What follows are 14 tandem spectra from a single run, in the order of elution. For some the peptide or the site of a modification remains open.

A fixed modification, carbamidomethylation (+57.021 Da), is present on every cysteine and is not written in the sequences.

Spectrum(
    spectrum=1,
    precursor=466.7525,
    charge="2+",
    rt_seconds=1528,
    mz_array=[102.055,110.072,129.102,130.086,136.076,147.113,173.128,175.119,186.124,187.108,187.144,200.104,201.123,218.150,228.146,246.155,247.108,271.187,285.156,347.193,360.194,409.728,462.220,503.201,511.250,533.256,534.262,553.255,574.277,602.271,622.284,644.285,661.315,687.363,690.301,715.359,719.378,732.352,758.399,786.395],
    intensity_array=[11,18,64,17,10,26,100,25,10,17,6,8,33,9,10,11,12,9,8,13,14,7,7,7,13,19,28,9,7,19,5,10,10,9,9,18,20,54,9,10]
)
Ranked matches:
1. RGECVLAK - 0.80
Explained peaks: 147.113: y1, 218.150: y2, 719.378: y6, 360.194: y6^2, 503.201: b4, 602.271: b5, 715.359: b6, 786.395: b7, 129.102: y1-H2O, 130.086: y1-NH3, 201.123: y2-NH3, 758.399: y7-H2O, 574.277: a5, 687.363: a6, 102.055: immonium E

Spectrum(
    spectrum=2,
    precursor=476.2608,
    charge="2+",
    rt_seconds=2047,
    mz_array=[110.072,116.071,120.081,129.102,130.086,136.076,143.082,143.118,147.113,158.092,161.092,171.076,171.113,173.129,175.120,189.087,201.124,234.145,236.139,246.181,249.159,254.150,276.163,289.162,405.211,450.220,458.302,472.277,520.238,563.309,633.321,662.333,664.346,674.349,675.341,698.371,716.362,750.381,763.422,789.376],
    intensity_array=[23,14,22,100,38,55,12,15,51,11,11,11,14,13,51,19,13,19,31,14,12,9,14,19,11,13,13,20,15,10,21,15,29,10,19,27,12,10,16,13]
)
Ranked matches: unknown

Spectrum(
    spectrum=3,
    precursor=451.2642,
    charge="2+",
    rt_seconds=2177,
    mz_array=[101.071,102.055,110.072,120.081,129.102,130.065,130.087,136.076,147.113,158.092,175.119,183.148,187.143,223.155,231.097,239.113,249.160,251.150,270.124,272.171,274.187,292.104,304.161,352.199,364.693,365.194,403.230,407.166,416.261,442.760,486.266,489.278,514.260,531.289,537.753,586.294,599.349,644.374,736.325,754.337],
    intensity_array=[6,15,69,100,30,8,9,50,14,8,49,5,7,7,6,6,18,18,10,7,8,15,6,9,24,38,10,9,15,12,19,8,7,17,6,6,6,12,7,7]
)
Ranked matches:
1. RLTDLQR - 0.65
Explained peaks: 175.119: y1, 416.261: y3, 531.289: y4, 486.266: b4, 599.349: b5, 158.092: y1-NH3, 514.260: y4-NH3, 101.071: immonium Q

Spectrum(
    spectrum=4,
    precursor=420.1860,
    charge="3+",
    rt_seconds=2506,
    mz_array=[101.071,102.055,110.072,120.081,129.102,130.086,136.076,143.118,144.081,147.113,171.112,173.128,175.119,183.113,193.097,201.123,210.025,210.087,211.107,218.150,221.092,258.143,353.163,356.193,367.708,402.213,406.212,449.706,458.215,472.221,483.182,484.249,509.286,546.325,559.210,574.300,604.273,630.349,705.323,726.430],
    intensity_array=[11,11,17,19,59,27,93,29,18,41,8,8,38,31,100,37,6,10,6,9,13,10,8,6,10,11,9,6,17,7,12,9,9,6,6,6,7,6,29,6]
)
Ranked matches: no confident match

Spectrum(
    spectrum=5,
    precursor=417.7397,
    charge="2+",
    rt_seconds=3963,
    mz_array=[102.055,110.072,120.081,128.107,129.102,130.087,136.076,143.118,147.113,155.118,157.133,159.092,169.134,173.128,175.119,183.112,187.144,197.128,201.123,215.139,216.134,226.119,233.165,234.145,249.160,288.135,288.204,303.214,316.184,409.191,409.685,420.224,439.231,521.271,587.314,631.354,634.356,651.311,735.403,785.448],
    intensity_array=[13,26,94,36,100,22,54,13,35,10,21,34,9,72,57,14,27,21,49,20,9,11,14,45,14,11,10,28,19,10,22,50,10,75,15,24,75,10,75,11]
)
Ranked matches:
1. VTITWSK - 0.98
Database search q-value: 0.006
Stretches of unproven order: none
Explained peaks: 147.113: y1, 234.145: y2, 420.224: y3, 521.271: y4, 634.356: y5, 735.403: y6, 201.123: b2, 129.102: y1-H2O, 130.087: y1-NH3, 216.134: y2-H2O, 183.112: b2-H2O, 173.128: a2, 187.144: internal-TI-CO, 197.128: internal-TI-H2O, 215.139: internal-TI, 288.135: internal-TW, 316.184: internal-TIT, 159.092: immonium W

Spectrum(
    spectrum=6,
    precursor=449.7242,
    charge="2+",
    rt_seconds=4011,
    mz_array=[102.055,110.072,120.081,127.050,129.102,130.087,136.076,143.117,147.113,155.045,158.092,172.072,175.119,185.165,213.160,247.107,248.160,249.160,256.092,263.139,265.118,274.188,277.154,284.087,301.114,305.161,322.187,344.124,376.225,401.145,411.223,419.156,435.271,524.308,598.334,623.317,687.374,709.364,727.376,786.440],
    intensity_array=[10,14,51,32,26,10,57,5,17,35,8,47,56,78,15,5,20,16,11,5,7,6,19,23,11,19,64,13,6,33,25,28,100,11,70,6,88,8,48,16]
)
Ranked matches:
1. GNEYIFR - 0.45
2. GNEYLFR - 0.45
The I/L forms fit the peaks equally well.
Explained peaks for the leading candidate: 175.119: y1, 322.187: y2, 435.271: y3, 598.334: y4, 727.376: y5, 172.072: b2, 301.114: b3, 158.092: y1-NH3, 305.161: y2-NH3, 709.364: y5-H2O, 155.045: b2-NH3, 284.087: b3-NH3, 249.160: internal-YI-CO, 277.154: internal-YI, 102.055: immonium E, 120.081: immonium F, 136.076: immonium Y

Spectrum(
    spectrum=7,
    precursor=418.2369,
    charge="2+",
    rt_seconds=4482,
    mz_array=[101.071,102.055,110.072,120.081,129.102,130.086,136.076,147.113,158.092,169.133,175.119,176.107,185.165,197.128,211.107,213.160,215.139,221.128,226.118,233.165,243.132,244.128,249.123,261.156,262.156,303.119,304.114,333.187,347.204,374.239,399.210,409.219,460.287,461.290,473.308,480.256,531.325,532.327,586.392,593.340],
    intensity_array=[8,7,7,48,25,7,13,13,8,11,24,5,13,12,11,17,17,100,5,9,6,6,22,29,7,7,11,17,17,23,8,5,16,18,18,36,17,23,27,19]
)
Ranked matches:
1. ELIFSAR - 0.65
2. ELIFTGR - 0.05
The fragments do not clearly separate these candidates.
Explained peaks for the leading candidate: 175.119: y1, 333.187: y3, 480.256: y4, 593.340: y5, 243.132: b2, 158.092: y1-NH3, 102.055: a1, 215.139: a2, 120.081: immonium F

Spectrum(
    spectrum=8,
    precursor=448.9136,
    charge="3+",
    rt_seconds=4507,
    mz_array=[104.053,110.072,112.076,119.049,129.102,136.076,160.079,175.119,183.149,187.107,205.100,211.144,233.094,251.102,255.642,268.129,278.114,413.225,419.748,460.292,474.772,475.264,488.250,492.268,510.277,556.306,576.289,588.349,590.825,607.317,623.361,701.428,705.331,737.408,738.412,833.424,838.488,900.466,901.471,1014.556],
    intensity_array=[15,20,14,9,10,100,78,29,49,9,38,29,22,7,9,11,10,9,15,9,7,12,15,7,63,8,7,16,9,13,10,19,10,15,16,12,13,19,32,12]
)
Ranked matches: unassigned
Some peaks fit a peptide that may have been co-isolated: MTPLYNLPTHR (3+, m/z 448.24): 175.119: y1, 233.094: b2, 413.225: y3, 510.277: y4, 623.361: y5, 737.408: y6, 833.424: b7, 900.466: y7

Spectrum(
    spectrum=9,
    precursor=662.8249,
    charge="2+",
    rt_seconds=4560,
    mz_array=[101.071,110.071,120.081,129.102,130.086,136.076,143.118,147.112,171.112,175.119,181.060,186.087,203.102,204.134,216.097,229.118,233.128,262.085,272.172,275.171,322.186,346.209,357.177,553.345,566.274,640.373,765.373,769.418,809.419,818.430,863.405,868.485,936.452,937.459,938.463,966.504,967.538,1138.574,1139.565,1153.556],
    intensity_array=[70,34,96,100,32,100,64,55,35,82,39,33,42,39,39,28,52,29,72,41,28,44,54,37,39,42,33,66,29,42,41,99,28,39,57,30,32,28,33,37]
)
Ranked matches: no peptide assigned

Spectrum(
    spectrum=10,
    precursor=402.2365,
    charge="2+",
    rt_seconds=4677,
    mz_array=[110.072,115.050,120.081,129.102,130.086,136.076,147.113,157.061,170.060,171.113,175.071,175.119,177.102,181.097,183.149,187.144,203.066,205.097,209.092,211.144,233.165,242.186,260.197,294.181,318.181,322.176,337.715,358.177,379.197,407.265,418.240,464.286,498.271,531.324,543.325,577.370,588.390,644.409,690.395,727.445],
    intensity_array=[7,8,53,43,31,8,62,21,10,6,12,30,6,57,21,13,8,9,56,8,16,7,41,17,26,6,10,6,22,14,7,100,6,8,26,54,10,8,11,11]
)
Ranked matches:
1. EPLGFIK - 0.98
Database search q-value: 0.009
Stretches of unproven order: none
Explained peaks: 147.113: y1, 260.197: y2, 407.265: y3, 464.286: y4, 577.370: y5, 337.715: y6^2, 129.102: y1-H2O, 130.086: y1-NH3, 242.186: y2-H2O, 209.092: b2-H2O, 322.176: b3-H2O, 379.197: b4-H2O, 171.113: internal-LG, 177.102: internal-GF-CO, 183.149: internal-PL-CO, 205.097: internal-GF, 211.144: internal-PL, 318.181: internal-LGF, 120.081: immonium F

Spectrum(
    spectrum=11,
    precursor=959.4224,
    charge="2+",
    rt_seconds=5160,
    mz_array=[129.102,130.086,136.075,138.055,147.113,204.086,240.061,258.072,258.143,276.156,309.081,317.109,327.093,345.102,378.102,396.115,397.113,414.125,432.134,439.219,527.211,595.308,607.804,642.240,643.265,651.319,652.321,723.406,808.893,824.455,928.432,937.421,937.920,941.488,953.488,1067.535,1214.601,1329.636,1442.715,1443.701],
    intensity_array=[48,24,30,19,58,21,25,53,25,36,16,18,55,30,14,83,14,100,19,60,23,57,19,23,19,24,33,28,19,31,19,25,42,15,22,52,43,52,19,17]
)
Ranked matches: not identified

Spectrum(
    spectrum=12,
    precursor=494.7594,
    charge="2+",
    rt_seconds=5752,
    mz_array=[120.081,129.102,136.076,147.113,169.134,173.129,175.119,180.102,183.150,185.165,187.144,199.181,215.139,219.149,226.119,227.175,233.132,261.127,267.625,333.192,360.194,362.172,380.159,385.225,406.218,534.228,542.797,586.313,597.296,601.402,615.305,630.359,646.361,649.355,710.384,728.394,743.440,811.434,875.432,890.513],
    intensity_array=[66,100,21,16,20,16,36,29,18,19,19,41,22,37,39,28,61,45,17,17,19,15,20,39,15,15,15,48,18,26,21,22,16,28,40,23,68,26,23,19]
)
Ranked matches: no confident match

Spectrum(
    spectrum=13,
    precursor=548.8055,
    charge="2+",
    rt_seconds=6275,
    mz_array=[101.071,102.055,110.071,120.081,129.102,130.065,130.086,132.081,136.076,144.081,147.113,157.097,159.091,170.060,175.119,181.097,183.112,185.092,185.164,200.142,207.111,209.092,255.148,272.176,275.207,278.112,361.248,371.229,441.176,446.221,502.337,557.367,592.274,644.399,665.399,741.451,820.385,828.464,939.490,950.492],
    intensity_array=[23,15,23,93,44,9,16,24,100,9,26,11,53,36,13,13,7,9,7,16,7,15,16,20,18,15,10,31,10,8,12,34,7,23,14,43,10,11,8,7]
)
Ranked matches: no reliable match

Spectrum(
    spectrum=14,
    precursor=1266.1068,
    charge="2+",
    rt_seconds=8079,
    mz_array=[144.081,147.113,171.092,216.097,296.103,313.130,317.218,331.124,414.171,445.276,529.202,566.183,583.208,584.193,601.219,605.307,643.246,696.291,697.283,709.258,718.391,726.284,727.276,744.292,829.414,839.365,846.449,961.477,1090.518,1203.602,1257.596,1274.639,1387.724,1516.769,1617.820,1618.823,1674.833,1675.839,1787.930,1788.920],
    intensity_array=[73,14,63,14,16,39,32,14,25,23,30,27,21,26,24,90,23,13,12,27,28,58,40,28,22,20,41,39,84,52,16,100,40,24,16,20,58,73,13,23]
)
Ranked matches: no confident match

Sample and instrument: The sample was taken from Mus musculus. Recorded for this sample: genotype: wild type; material: skeletal muscle; extract: integral membrane fraction (carbonate-extracted); time: adult. Digestion protease: trypsin.